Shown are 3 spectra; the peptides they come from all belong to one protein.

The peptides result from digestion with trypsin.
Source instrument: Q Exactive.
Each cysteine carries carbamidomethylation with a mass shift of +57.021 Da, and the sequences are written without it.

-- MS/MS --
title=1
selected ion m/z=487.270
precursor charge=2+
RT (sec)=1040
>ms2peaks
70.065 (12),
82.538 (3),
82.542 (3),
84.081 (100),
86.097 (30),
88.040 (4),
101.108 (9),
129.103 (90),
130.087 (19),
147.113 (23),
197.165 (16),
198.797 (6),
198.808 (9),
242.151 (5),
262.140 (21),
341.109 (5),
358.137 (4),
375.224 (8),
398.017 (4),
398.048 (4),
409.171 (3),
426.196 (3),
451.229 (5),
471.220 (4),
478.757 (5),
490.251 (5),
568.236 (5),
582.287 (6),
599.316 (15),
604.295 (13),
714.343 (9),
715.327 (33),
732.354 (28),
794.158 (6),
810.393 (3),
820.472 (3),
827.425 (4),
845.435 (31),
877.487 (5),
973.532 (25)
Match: KIQNDLDK
Confidence in the match: very strong, 99%
Ion assignments:
| m/z | ion |
|---|---|
| 84.081 | imm K-NH3 |
| 86.097 | imm L/I |
| 88.040 | imm D |
| 101.108 | a1 |
| 129.103 | y1-H2O |
| 130.087 | y1-NH3 |
| 147.113 | y1 |
| 242.151 | internal-IQ |
| 262.140 | y2 |
| 358.137 | internal-QND |
| 375.224 | y3 |
| 471.220 | internal-IQND |
| 478.757 | precursor-NH3++ |
| 490.251 | y4 |
| 582.287 | b5-NH3 |
| 599.316 | b5 |
| 604.295 | y5 |
| 714.343 | y6-H2O |
| 715.327 | y6-NH3 |
| 732.354 | y6 |
| 810.393 | b7-NH3 |
| 827.425 | b7 |
| 845.435 | y7 |
| 973.532 | precursor |

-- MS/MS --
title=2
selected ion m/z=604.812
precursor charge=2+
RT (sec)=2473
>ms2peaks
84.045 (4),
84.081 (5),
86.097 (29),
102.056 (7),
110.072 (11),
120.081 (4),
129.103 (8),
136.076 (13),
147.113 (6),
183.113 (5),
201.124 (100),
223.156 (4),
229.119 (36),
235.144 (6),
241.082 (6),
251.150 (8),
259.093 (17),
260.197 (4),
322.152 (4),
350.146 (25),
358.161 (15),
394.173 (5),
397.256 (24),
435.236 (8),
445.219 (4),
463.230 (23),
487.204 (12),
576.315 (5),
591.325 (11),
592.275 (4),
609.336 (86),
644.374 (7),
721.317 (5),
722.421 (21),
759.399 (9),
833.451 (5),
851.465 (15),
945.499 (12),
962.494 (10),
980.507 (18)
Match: DLEEIPDHIK
Confidence in the match: very strong, 99%
Ion assignments:
| m/z | ion |
|---|---|
| 84.045 | imm E-H2O |
| 84.081 | imm K-NH3 |
| 86.097 | imm L/I |
| 102.056 | imm E |
| 110.072 | imm H |
| 129.103 | y1-H2O |
| 147.113 | y1 |
| 201.124 | a2 |
| 223.156 | internal-HI-CO |
| 229.119 | b2 |
| 241.082 | internal-EE-H2O |
| 251.150 | internal-HI |
| 259.093 | internal-EE |
| 260.197 | y2 |
| 350.146 | internal-PDH |
| 358.161 | b3 |
| 397.256 | y3 |
| 463.230 | internal-IPDH |
| 487.204 | b4 |
| 591.325 | y5-H2O |
| 609.336 | y5 |
| 722.421 | y6 |
| 833.451 | y7-H2O |
| 851.465 | y7 |
| 962.494 | y8-H2O |
| 980.507 | y8 |

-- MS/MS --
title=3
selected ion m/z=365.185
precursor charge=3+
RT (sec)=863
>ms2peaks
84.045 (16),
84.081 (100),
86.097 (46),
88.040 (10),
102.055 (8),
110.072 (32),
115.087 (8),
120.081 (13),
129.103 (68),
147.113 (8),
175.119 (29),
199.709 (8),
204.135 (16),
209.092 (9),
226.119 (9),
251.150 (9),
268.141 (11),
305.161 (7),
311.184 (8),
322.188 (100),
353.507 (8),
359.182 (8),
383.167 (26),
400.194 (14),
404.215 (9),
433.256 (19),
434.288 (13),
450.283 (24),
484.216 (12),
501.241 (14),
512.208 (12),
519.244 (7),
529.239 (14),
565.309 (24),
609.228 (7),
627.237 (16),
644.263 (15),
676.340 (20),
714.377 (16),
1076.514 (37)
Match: QRDEDKFR
Confidence in the match: very strong, 99%
Ion assignments:
| m/z | ion |
|---|---|
| 84.045 | imm E-H2O |
| 84.081 | imm K-NH3 |
| 88.040 | imm D |
| 102.055 | imm E |
| 120.081 | imm F |
| 175.119 | y1 |
| 268.141 | b2-NH3 |
| 305.161 | y2-NH3 |
| 322.188 | y2 |
| 359.182 | precursor-H2O+++ |
| 383.167 | b3-NH3 |
| 400.194 | b3 |
| 433.256 | y3-NH3 |
| 450.283 | y3 |
| 501.241 | a4 |
| 512.208 | b4-NH3 |
| 529.239 | b4 |
| 565.309 | y4 |
| 627.237 | b5-NH3 |
| 644.263 | b5 |
| 676.340 | y5-H2O |

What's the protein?
Lon protease (lon, A0A0B7GSF2, Treponema phagedenis).

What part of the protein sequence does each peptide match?
KIQNDLDK (267-274), QRDEDKFR (304-311), DLEEIPDHIK (803-812).

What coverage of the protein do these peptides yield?
Out of 839 residues, 26; that is 3%.